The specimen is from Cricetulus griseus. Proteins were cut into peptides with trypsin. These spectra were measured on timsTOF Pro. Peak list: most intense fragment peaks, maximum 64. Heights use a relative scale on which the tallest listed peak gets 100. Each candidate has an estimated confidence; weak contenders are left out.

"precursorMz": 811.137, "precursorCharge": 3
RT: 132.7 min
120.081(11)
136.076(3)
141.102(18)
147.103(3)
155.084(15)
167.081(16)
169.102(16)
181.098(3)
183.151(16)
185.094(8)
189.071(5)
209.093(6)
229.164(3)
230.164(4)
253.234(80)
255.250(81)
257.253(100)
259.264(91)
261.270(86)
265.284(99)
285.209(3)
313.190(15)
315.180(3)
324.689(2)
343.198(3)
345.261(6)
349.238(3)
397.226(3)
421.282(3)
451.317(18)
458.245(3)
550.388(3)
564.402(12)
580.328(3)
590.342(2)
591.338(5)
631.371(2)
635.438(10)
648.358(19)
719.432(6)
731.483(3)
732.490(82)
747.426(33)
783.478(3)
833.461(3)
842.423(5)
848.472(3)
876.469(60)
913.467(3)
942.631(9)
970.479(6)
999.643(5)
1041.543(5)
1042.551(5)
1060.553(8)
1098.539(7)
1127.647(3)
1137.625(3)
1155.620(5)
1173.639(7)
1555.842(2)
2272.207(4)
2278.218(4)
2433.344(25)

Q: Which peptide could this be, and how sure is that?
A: (tmtpro)-SQAGVEPSIMGAGPIPAIK(tmtpro) [confident]

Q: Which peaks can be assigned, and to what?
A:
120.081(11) [?]
136.076(3) [?]
141.102(18) [?]
147.103(3) [?]
155.084(15) [?]
167.081(16) [?]
169.102(16) [?]
181.098(3) [?]
183.151(16) [?]
185.094(8) [?]
189.071(5) [?]
209.093(6) [?]
229.164(3) [?]
230.164(4) [?]
253.234(80) [?]
255.250(81) [?]
257.253(100) [?]
259.264(91) [?]
261.270(86) [?]
265.284(99) [?]
285.209(3) [?]
313.190(15) [?]
315.180(3) [?]
324.689(2) [?]
343.198(3) [?]
345.261(6) [?]
349.238(3) [?]
397.226(3) [?]
421.282(3) [?]
451.317(18) [y1]
458.245(3) [?]
550.388(3) [?]
564.402(12) [y2]
580.328(3) [?]
590.342(2) [?]
591.338(5) [b3]
631.371(2) [?]
635.438(10) [y3]
648.358(19) [b4]
719.432(6) [a5]
731.483(3) [?]
732.490(82) [y4]
747.426(33) [b5]
783.478(3) [?]
833.461(3) [?]
842.423(5) [?]
848.472(3) [a6]
876.469(60) [b6]
913.467(3) [?]
942.631(9) [y6]
970.479(6) [?]
999.643(5) [y7]
1041.543(5) [?]
1042.551(5) [b8-H2O]
1060.553(8) [b8]
1098.539(7) [?]
1127.647(3) [?]
1137.625(3) [?]
1155.620(5) [b9-H2O]
1173.639(7) [b9]
1555.842(2) [?]
2272.207(4) [?]
2278.218(4) [?]
2433.344(25) [?]

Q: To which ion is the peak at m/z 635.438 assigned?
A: m/z 635.438 is labelled y3, which refers to the last 3 residues (AIK), charge 1+.

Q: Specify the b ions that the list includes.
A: b3, b4, b5, b6, b8 and b9.